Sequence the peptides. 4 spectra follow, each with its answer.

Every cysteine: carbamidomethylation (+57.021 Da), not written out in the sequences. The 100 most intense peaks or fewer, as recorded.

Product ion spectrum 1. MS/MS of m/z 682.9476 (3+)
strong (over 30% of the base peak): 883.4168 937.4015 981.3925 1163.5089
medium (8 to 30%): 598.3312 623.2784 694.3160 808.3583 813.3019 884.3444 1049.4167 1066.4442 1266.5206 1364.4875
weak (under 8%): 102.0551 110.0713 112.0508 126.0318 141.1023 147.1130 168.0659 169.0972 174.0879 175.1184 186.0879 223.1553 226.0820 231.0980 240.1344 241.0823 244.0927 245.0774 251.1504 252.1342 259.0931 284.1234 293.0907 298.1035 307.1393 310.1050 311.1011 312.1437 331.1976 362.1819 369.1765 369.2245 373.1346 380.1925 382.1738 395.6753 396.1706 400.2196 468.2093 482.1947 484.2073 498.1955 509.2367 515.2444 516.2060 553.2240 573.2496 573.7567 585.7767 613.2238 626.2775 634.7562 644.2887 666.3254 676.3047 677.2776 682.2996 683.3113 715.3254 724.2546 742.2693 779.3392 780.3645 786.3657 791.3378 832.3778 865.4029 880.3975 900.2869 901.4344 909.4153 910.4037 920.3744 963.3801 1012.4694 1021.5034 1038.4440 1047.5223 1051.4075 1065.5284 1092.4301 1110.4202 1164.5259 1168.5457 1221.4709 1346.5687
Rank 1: HIEENANEEPAAEDS[Phospho]PSK (confidence 0.95)
Precursor error: -0.3 ppm | Species: Exaiptasia diaphana
Peak labels: 147.1130 -> y(1) +K | 331.1976 -> y(3) +PS | 498.1955 -> y(4) +S[Phospho] | 613.2238 -> y(5) +D | 742.2693 -> y(6) +E | 813.3019 -> y(7) +A | 884.3444 -> y(8) +A | 981.3925 -> y(9) +P | 251.1504 -> b(2) +HI | 380.1925 -> b(3) +E | 509.2367 -> b(4) +E | 623.2784 -> b(5) +N | 312.1437 -> b(5)^2+ | 694.3160 -> b(6) +A | 808.3583 -> b(7) +N | 937.4015 -> b(8) +E | 1066.4442 -> b(9) +E | 400.2196 -> y(4)-H3PO4 | 515.2444 -> y(5)-H3PO4 | 644.2887 -> y(6)-H3PO4 | 724.2546 -> y(6)-H2O | 715.3254 -> y(7)-H3PO4 | 786.3657 -> y(8)-H3PO4 | 883.4168 -> y(9)-H3PO4 | 963.3801 -> y(9)-H2O | 482.1947 -> y(9)-H2O^2+ | 1092.4301 -> y(10)-H2O | 1221.4709 -> y(11)-H2O | 362.1819 -> b(3)-H2O | 676.3047 -> b(6)-H2O | 791.3378 -> b(7)-NH3 | 395.6753 -> b(7)-H2O^2+ | 396.1706 -> b(7)-NH3^2+ | 920.3744 -> b(8)-NH3 | 1049.4167 -> b(9)-NH3 | 573.2496 -> b(10)-H2O^2+ | 223.1553 -> a(2) | 666.3254 -> a(6) | 780.3645 -> a(7) | 1038.4440 -> a(9) | 677.2776 -> parent-NH3^3+ | 141.1023 -> int(PA-CO) | 169.0972 -> int(PA) | 186.0879 -> int(NA) | 226.0820 -> int(EN-H2O) | 231.0980 -> int(EE-CO) | 240.1344 -> int(PAA) | 241.0823 -> int(EE-H2O) | 244.0927 -> int(EN) | 245.0774 -> int(ED) | 259.0931 -> int(EE) | 369.1765 -> int(EPAA) | 373.1346 -> int(EEN) | 484.2073 -> int(PAAED) | 102.0551 -> immonium E | 110.0713 -> immonium H | 573.7567 -> b(10)-H2O^2+ isotope

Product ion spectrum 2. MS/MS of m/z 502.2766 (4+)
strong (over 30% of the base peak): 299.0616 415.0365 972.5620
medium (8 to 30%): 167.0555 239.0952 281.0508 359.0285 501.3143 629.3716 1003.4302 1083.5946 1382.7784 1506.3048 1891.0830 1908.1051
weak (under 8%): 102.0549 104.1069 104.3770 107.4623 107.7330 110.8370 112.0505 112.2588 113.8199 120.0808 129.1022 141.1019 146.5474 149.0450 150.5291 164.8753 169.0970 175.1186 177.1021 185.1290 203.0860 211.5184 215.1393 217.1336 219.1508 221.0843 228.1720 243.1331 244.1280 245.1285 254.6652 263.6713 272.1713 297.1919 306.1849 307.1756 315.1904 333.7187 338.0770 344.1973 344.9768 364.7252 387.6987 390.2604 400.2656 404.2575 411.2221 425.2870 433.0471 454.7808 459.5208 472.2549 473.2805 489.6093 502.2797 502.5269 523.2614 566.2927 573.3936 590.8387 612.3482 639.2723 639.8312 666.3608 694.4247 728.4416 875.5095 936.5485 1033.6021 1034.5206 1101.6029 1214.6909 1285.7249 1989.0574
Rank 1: KVS[Phospho]KTPALEPFVQTKPR (confidence 0.90); KVSKT[Phospho]PALEPFVQTKPR (confidence 0.05)
Same sequence; the site is what is uncertain.
Precursor error: +0.6 ppm | Species: Exaiptasia diaphana
Peak labels, assuming the first: 175.1186 -> y(1) +R | 272.1713 -> y(2) +P | 400.2656 -> y(3) +K | 629.3716 -> y(5) +QT | 315.1904 -> y(5)^2+ | 728.4416 -> y(6) +V | 364.7252 -> y(6)^2+ | 875.5095 -> y(7) +F | 972.5620 -> y(8) +P | 1101.6029 -> y(9) +E | 1214.6909 -> y(10) +L | 1285.7249 -> y(11) +A | 1382.7784 -> y(12) +P | 228.1720 -> b(2) +KV | 523.2614 -> b(4) +S[Phospho]K | 1034.5206 -> b(9) | 566.2927 -> b(10)^2+ +P | 639.8312 -> b(11)^2+ +F | 612.3482 -> y(5)-NH3 | 306.1849 -> y(5)-H2O^2+ | 1083.5946 -> y(9)-H2O | 297.1919 -> b(3)-H3PO4 | 425.2870 -> b(4)-H3PO4 | 263.6713 -> b(5)-H3PO4^2+ | 694.4247 -> b(7)-H3PO4 | 387.6987 -> b(7)-H2O^2+ | 404.2575 -> b(8)-H3PO4^2+ | 936.5485 -> b(9)-H3PO4 | 1033.6021 -> b(10)-H3PO4 | 590.8387 -> b(11)-H3PO4^2+ | 502.2797 -> parent^4+ | 344.1973 -> int(PFV) | 411.2221 -> int(PALE) | 472.2549 -> int(PFVQ) | 102.0549 -> immonium E | 120.0808 -> immonium F | 502.5269 -> parent^4+ isotope

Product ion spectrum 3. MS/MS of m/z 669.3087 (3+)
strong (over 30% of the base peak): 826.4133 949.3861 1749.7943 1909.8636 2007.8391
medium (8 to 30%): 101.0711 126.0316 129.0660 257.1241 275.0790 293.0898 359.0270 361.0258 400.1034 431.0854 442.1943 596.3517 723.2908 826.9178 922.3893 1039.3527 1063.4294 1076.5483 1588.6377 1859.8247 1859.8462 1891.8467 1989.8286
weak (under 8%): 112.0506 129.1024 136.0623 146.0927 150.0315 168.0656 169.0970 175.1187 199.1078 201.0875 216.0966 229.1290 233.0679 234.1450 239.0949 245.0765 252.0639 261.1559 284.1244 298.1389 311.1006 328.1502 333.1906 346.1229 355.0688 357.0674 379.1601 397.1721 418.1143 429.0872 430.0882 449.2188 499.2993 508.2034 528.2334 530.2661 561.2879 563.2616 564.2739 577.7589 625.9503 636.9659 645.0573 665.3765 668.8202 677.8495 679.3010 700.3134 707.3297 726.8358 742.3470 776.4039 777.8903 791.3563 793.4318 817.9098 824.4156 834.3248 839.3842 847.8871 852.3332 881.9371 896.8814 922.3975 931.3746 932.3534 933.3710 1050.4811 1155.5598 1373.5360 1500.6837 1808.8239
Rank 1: GAQPAETETAKPPS[Phospho]PTESK (confidence 0.98)
Precursor error: +0.1 ppm | Species: Exaiptasia diaphana
Peak labels: 234.1450 -> y(2) +SK | 561.2879 -> y(5) +PTE | 922.3893 -> y(8) +PPS[Phospho] | 1050.4811 -> y(9) +K | 726.8358 -> y(13)^2+ | 791.3563 -> y(14)^2+ +E | 1749.7943 -> y(16) +PA | 129.0660 -> b(2) +GA | 257.1241 -> b(3) +Q | 129.1024 -> y(1)-H2O | 824.4156 -> y(8)-H3PO4 | 677.8495 -> y(13)-H3PO4^2+ | 777.8903 -> y(15)-H3PO4^2+ | 826.4133 -> y(16)-H3PO4^2+ | 1859.8462 -> y(17)-H2O | 101.0711 -> a(2) | 229.1290 -> a(3) | 298.1389 -> int(PAE) | 328.1502 -> int(PTE) | 528.2334 -> int(PAETE) | 826.9178 -> y(16)-H3PO4^2+ isotope

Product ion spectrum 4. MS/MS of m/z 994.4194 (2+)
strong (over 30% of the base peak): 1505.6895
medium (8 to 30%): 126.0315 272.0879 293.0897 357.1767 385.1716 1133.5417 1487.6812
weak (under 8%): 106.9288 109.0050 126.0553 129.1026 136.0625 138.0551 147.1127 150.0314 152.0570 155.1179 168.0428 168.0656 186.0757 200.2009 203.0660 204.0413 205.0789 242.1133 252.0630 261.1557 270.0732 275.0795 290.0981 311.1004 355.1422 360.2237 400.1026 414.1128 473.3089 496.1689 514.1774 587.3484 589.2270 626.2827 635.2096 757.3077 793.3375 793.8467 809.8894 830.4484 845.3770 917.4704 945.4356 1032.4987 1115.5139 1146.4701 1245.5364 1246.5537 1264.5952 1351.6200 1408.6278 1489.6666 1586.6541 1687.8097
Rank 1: SDS[Phospho]LPGSMTDSNENIVNK (confidence 0.95)
Precursor error: +0.0 ppm | Species: Exaiptasia diaphana
Peak labels: 147.1127 -> y(1) +K | 261.1557 -> y(2) +N | 360.2237 -> y(3) +V | 473.3089 -> y(4) +I | 587.3484 -> y(5) +N | 917.4704 -> y(8) +SNE | 1032.4987 -> y(9) +D | 1133.5417 -> y(10) +T | 1264.5952 -> y(11) +M | 1351.6200 -> y(12) +S | 1408.6278 -> y(13) +G | 1505.6895 -> y(14) +P | 809.8894 -> y(15)^2+ +L | 203.0660 -> b(2) +SD | 129.1026 -> y(1)-H2O | 1487.6812 -> y(14)-H2O | 1687.8097 -> y(16)-H3PO4 | 272.0879 -> b(3)-H3PO4 | 385.1716 -> b(4)-H3PO4 | 626.2827 -> b(7)-H3PO4 | 945.4356 -> parent-H3PO4^2+ | 242.1133 -> int(PGS) | 357.1767 -> int(ENI) | 589.2270 -> int(PGSMTD)

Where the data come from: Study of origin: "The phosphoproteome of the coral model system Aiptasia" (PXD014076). Material from Exaiptasia diaphana was analysed. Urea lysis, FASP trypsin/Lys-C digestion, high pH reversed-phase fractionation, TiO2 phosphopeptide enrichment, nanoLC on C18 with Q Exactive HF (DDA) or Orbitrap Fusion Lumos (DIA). Digest: trypsin. The peak lists were processed by MaxQuant, which moves fragments of known charge to their 1+ m/z.